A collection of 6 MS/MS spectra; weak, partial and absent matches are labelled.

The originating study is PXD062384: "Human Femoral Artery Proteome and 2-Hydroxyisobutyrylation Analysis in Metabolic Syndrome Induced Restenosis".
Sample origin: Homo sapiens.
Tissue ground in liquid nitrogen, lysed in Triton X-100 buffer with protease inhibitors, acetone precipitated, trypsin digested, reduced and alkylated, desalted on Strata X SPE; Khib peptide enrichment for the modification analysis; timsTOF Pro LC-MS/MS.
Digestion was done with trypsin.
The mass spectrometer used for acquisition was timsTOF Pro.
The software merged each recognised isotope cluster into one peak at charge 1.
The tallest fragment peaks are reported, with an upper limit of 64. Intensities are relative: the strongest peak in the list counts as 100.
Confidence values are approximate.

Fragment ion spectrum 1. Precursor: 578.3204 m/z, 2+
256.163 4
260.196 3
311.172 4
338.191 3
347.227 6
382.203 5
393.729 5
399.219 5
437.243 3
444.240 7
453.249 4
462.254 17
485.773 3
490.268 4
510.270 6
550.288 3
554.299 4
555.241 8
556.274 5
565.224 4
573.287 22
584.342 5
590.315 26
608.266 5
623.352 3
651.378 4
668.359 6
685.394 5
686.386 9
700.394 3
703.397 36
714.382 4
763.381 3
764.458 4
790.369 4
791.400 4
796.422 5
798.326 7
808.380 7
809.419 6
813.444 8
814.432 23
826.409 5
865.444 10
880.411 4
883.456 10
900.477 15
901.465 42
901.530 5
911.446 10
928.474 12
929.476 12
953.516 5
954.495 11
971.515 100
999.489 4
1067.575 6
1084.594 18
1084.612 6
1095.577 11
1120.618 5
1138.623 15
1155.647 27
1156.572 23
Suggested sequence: ALAS[Dehydrated]QLQDSLK (0.85); or none of these (0.15)
PTMs: dehydration on S4; Bonds covered: 8 of 10; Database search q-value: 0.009
Peaks accounted for:
256.163 4 b3
260.196 3 y2
311.172 4 internal S[Dehydrated]QL
338.191 3 n/a
347.227 6 y3
382.203 5 n/a
393.729 5 n/a
399.219 5 n/a
437.243 3 n/a
444.240 7 y4-18
453.249 4 b5
462.254 17 y4
485.773 3 n/a
490.268 4 n/a
510.270 6 n/a
550.288 3 n/a
554.299 4 n/a
555.241 8 n/a
556.274 5 n/a
565.224 4 n/a
573.287 22 y5-17
584.342 5 n/a
590.315 26 y5
608.266 5 n/a
623.352 3 n/a
651.378 4 n/a
668.359 6 n/a
685.394 5 y6-18
686.386 9 n/a
700.394 3 n/a
703.397 36 y6
714.382 4 n/a
763.381 3 n/a
764.458 4 n/a
790.369 4 n/a
791.400 4 b8-18
796.422 5 n/a
798.326 7 n/a
808.380 7 n/a
809.419 6 b8
813.444 8 y7-18
814.432 23 y7-17
826.409 5 n/a
865.444 10 n/a
880.411 4 n/a
883.456 10 y8-17
900.477 15 y8
901.465 42 n/a
901.530 5 n/a
911.446 10 n/a
928.474 12 n/a
929.476 12 n/a
953.516 5 y9-18
954.495 11 y9-17
971.515 100 y9
999.489 4 n/a
1067.575 6 y10-17
1084.594 18 y10
1084.612 6 n/a
1095.577 11 n/a
1120.618 5 n/a
1138.623 15 n/a
1155.647 27 n/a
1156.572 23 n/a

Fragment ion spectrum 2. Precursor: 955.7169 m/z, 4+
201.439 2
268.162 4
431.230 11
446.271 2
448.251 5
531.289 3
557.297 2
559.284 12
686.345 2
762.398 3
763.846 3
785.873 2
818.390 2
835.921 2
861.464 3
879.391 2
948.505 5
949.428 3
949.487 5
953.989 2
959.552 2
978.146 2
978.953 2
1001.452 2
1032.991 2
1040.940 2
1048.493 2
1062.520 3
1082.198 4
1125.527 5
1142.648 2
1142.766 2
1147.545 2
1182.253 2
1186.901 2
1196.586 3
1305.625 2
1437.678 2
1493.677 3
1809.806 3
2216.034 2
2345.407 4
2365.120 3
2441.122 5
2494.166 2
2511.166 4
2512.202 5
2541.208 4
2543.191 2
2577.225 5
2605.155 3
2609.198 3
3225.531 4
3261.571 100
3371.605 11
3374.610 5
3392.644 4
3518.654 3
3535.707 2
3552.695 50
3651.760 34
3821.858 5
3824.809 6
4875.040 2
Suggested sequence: [Delta:H(2)C(2)]-AAVYQPQPHPQPPPYGHC[Carbamidomethyl]VTDSGVVYSVGMQWLK (0.40); or none of these (0.60)
Peaks accounted for:
201.439 2 n/a
268.162 4 b3
431.230 11 b4
446.271 2 y3
448.251 5 n/a
531.289 3 n/a
557.297 2 n/a
559.284 12 b5
686.345 2 n/a
762.398 3 y6
763.846 3 n/a
785.873 2 n/a
818.390 2 n/a
835.921 2 n/a
861.464 3 y7
879.391 2 n/a
948.505 5 y8
949.428 3 n/a
949.487 5 n/a
953.989 2 n/a
959.552 2 n/a
978.146 2 n/a
978.953 2 n/a
1001.452 2 n/a
1032.991 2 n/a
1040.940 2 n/a
1048.493 2 n/a
1062.520 3 n/a
1082.198 4 n/a
1125.527 5 b31^3+
1142.648 2 n/a
1142.766 2 n/a
1147.545 2 n/a
1182.253 2 n/a
1186.901 2 n/a
1196.586 3 n/a
1305.625 2 b24^2+
1437.678 2 n/a
1493.677 3 n/a
1809.806 3 n/a
2216.034 2 n/a
2345.407 4 n/a
2365.120 3 y21-18
2441.122 5 n/a
2494.166 2 b23-17
2511.166 4 b23
2512.202 5 n/a
2541.208 4 n/a
2543.191 2 n/a
2577.225 5 y23
2605.155 3 n/a
2609.198 3 n/a
3225.531 4 n/a
3261.571 100 y29
3371.605 11 y30-18
3374.610 5 b31
3392.644 4 n/a
3518.654 3 n/a
3535.707 2 y31-17
3552.695 50 y31
3651.760 34 y32
3821.858 5 n/a
3824.809 6 n/a
4875.040 2 n/a

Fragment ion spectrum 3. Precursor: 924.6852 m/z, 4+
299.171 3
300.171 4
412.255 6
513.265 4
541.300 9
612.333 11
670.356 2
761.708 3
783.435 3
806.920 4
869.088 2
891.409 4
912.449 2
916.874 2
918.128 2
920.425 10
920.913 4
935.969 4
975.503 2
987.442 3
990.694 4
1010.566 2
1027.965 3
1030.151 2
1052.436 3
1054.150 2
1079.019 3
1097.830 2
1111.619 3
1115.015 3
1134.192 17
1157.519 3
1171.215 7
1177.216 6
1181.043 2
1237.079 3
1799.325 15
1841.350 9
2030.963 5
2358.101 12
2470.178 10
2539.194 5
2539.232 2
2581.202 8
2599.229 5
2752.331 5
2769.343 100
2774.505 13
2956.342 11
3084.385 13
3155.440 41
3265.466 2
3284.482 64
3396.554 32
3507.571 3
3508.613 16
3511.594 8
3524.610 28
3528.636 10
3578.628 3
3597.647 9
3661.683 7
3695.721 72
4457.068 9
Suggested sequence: not identified

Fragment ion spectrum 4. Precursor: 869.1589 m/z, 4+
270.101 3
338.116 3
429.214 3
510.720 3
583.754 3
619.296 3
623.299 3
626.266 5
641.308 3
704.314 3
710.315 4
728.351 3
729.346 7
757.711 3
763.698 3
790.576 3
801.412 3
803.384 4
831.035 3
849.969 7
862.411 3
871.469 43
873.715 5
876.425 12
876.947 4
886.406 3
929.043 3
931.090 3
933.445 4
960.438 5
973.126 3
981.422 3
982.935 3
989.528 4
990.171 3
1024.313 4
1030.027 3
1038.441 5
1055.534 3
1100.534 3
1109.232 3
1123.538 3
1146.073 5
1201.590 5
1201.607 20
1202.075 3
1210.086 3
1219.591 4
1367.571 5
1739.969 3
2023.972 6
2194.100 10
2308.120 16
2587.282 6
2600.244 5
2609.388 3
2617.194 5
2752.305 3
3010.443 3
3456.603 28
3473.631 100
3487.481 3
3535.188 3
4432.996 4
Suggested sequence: HGMTLTSM[Oxidation]YQNSNIQIHHYPN[Deamidated]GIVTVNC[Carbamidomethyl]AR (0.85); or none of these (0.15)
PTMs: oxidation on M8, deamidation on N21 and carbamidomethylation on C28; Bonds covered: 10 of 29; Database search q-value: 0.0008
Peaks accounted for:
270.101 3 n/a
338.116 3 n/a
429.214 3 internal NSNI
510.720 3 b9-18^2+
583.754 3 b10^2+
619.296 3 y5
623.299 3 b6-18
626.266 5 n/a
641.308 3 b6
704.314 3 n/a
710.315 4 b7-18
728.351 3 b7
729.346 7 n/a
757.711 3 n/a
763.698 3 n/a
790.576 3 n/a
801.412 3 y7-18
803.384 4 n/a
831.035 3 n/a
849.969 7 n/a
862.411 3 n/a
871.469 43 n/a
873.715 5 n/a
876.425 12 y15^2+
876.947 4 n/a
886.406 3 n/a
929.043 3 n/a
931.090 3 n/a
933.445 4 n/a
960.438 5 n/a
973.126 3 n/a
981.422 3 n/a
982.935 3 n/a
989.528 4 y9
990.171 3 n/a
1024.313 4 n/a
1030.027 3 n/a
1038.441 5 b9
1055.534 3 n/a
1100.534 3 n/a
1109.232 3 n/a
1123.538 3 n/a
1146.073 5 y20-17^2+
1201.590 5 n/a
1201.607 20 y11
1202.075 3 n/a
1210.086 3 y21-17^2+
1219.591 4 n/a
1367.571 5 b12
1739.969 3 n/a
2023.972 6 n/a
2194.100 10 y19
2308.120 16 y20
2587.282 6 n/a
2600.244 5 n/a
2609.388 3 n/a
2617.194 5 n/a
2752.305 3 n/a
3010.443 3 n/a
3456.603 28 n/a
3473.631 100 precursor
3487.481 3 n/a
3535.188 3 n/a
4432.996 4 n/a

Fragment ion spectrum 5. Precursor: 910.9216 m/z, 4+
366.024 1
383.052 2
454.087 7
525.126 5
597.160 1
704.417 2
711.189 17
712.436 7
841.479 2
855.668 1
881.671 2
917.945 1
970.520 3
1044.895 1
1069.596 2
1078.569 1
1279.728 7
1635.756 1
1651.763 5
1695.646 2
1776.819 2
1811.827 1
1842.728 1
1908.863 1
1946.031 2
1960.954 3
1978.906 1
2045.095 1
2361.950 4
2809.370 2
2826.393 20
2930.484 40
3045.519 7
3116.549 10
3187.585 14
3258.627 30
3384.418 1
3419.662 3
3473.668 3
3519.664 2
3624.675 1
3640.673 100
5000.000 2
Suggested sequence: C[Cysteinyl]C[Carbamidomethyl]AAADPHEC[Carbamidomethyl]YAKVFDEFKPLVEEPQNLIK (0.40); or none of these (0.60)
Peaks accounted for:
366.024 1 n/a
383.052 2 b2
454.087 7 b3
525.126 5 b4
597.160 1 n/a
704.417 2 y12^2+
711.189 17 b6
712.436 7 y6
841.479 2 y7
855.668 1 n/a
881.671 2 n/a
917.945 1 n/a
970.520 3 y8
1044.895 1 n/a
1069.596 2 y9
1078.569 1 n/a
1279.728 7 y11
1635.756 1 n/a
1651.763 5 n/a
1695.646 2 b14
1776.819 2 n/a
1811.827 1 n/a
1842.728 1 b15
1908.863 1 n/a
1946.031 2 y16
1960.954 3 n/a
1978.906 1 n/a
2045.095 1 y17
2361.950 4 b19
2809.370 2 n/a
2826.393 20 n/a
2930.484 40 y24
3045.519 7 y25
3116.549 10 y26
3187.585 14 y27
3258.627 30 y28
3384.418 1 n/a
3419.662 3 n/a
3473.668 3 n/a
3519.664 2 n/a
3624.675 1 n/a
3640.673 100 precursor
5000.000 2 n/a

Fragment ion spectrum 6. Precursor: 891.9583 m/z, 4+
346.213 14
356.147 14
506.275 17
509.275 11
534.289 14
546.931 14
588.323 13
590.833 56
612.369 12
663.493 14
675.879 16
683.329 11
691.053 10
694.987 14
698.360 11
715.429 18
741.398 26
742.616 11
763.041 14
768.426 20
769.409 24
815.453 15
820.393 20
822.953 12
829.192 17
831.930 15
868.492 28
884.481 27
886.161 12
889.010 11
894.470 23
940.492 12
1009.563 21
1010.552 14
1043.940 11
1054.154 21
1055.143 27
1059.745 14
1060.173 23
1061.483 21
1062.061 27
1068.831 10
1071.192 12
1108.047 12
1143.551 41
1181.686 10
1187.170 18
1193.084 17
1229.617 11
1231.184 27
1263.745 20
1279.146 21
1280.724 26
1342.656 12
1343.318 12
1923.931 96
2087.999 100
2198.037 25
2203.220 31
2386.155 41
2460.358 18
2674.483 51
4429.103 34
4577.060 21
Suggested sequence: LEIGQDLIQVAVAQYADTVRPEFYFN[Deamidated]THPTK (0.60); or none of these (0.40)
Peaks accounted for:
346.213 14 n/a
356.147 14 n/a
506.275 17 n/a
509.275 11 n/a
534.289 14 n/a
546.931 14 n/a
588.323 13 n/a
590.833 56 n/a
612.369 12 n/a
663.493 14 n/a
675.879 16 n/a
683.329 11 n/a
691.053 10 n/a
694.987 14 n/a
698.360 11 y6
715.429 18 n/a
741.398 26 n/a
742.616 11 n/a
763.041 14 n/a
768.426 20 n/a
769.409 24 b7
815.453 15 n/a
820.393 20 n/a
822.953 12 n/a
829.192 17 n/a
831.930 15 n/a
868.492 28 n/a
884.481 27 n/a
886.161 12 n/a
889.010 11 n/a
894.470 23 n/a
940.492 12 n/a
1009.563 21 n/a
1010.552 14 b9
1043.940 11 n/a
1054.154 21 n/a
1055.143 27 n/a
1059.745 14 n/a
1060.173 23 n/a
1061.483 21 n/a
1062.061 27 n/a
1068.831 10 n/a
1071.192 12 n/a
1108.047 12 y18^2+
1143.551 41 y19^2+
1181.686 10 n/a
1187.170 18 n/a
1193.084 17 y20^2+
1229.617 11 n/a
1231.184 27 n/a
1263.745 20 n/a
1279.146 21 b23^2+
1280.724 26 n/a
1342.656 12 n/a
1343.318 12 n/a
1923.931 96 y16
2087.999 100 n/a
2198.037 25 y18-17
2203.220 31 n/a
2386.155 41 n/a
2460.358 18 n/a
2674.483 51 n/a
4429.103 34 n/a
4577.060 21 n/a